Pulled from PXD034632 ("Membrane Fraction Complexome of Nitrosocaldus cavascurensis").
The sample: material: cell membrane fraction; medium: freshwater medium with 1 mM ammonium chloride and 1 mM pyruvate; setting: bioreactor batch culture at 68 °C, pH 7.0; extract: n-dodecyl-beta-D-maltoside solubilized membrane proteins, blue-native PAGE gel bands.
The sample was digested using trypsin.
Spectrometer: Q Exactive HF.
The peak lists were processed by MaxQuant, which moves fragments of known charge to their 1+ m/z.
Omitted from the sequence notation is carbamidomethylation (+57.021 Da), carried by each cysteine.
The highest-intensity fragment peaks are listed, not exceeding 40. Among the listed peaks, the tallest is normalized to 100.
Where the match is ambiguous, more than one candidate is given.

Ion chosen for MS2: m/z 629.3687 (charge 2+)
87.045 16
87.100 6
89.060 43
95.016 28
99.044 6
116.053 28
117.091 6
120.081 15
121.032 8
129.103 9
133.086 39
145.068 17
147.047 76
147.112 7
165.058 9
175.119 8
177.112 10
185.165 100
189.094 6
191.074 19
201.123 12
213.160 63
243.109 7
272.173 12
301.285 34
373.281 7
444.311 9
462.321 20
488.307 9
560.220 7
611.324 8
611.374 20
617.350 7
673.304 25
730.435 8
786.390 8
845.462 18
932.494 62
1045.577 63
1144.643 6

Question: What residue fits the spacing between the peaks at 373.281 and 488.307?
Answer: Gap: 115.026 | Match: aspartate (D) | Residue mass: 115.027

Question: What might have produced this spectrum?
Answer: {"LVISDLEDLIK": "high, 99%"}

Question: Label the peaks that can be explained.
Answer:
129.103,y1-H2O
147.112,y1
185.165,a2
201.123,int(IS)
213.160,b2
373.281,y3
488.307,y4
617.350,y5
730.435,y6
845.462,y7
932.494,y8
1045.577,y9
1144.643,y10

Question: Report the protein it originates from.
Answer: A-type ATP synthase subunit I (NCAV_0070, A0A2K5ANQ4), residues 89 to 99.

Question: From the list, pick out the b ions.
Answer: b2.